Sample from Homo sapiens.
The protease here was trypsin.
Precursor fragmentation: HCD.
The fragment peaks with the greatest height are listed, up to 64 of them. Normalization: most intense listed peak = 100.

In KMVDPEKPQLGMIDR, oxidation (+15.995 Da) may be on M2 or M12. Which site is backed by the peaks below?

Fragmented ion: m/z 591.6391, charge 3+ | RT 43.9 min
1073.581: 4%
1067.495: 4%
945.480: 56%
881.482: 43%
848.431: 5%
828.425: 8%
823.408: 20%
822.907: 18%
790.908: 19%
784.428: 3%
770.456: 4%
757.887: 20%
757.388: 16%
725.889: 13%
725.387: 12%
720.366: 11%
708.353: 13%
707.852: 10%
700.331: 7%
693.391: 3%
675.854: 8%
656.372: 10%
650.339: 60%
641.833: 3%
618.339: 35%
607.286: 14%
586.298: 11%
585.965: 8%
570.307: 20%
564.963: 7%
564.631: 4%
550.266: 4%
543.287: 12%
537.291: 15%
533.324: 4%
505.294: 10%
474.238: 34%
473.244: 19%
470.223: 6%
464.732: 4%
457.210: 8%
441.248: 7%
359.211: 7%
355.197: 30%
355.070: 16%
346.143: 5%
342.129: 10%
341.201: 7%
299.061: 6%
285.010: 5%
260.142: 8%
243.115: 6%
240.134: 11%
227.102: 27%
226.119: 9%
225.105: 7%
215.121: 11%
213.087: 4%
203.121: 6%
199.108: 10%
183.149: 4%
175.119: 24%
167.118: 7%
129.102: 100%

The site of modification is M12; the peptide is KMVDPEKPQLGM[Oxidation]IDR. The ions b4 at 474.238, y11++ at 650.339 and y8 at 945.480 fit M12 and not M2.

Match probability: 99%
Fragment annotation: 175.119 is y1; 199.108 is internal PE-CO; 213.087 is internal DP; 226.119 is internal PQ; 227.102 is internal PE; 243.115 is b2-NH3; 260.142 is b2; 341.201 is b3-H2O; 342.129 is internal DPE; 346.143 is internal MVD; 355.197 is internal PEK; 359.211 is b3; 441.248 is y8-CH4SO++; 457.210 is b4-NH3; 464.732 is y8-NH3++; 470.223 is internal DPEK; 473.244 is y8++; 474.238 is b4; 505.294 is y9-CH4SO++; 537.291 is y9++; 543.287 is y5-CH4SO; 550.266 is y4; 570.307 is precursor-CH4SO+++; 585.965 is precursor-NH3+++; 586.298 is precursor-NH3+++ isotope; 607.286 is y5; 618.339 is y11-CH4SO++; 650.339 is y11++; 656.372 is y6-CH4SO; 675.854 is y12-CH4SO++; 693.391 is internal PEKPQL; 700.331 is b6; 707.852 is y12++; 708.353 is y12++ isotope; 720.366 is y6; 725.387 is y13-CH4SO++; 725.889 is y13-CH4SO++ isotope; 757.388 is y13++; 757.887 is y13++ isotope; 784.428 is y7-CH4SO; 790.908 is y14-CH4SO++; 822.907 is y14++; 823.408 is y14++ isotope; 828.425 is b7; 848.431 is y7; 881.482 is y8-CH4SO; 945.480 is y8; 1073.581 is y9